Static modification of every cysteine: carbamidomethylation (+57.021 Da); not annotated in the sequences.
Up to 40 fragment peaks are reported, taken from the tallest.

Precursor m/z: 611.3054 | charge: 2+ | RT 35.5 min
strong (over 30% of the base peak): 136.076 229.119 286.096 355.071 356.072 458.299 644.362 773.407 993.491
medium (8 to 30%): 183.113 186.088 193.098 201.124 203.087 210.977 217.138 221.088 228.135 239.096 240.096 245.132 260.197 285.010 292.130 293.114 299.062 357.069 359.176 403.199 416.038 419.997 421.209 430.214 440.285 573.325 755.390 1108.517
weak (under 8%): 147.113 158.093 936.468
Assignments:
ion	m/z
y1	147.113
y2	260.197
y4	458.299
y5	573.325
y6	644.362
y7	773.407
y8	936.468
y9	993.491
y10	1108.517
b2	229.119
y4-H2O	440.285
y7-H2O	755.390
a2	201.124
internal YE	293.114
Y immonium	136.076
Call: LDGYEADPTIK, confident, 99%
Modifications: none
Molecular formula: C54H84N12O20
Theoretical neutral mass: 1220.5925 Da
Mass error: +3.1 ppm
Share of listed intensity explained: 44%
Cleavages seen: 9 of 10
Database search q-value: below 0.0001
Observed mass: 1220.596 Da

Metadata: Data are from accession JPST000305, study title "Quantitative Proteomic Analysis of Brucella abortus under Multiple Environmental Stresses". The sample was obtained from Brucella abortus. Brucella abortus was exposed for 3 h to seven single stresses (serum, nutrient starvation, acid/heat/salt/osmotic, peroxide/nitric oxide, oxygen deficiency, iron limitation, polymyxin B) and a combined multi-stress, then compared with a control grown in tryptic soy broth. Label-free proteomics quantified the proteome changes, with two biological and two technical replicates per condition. Recorded for this sample: strain: 104-M; material: cells. The protein sample was treated with trypsin for digestion. Measurements were performed with Q Exactive as the instrument.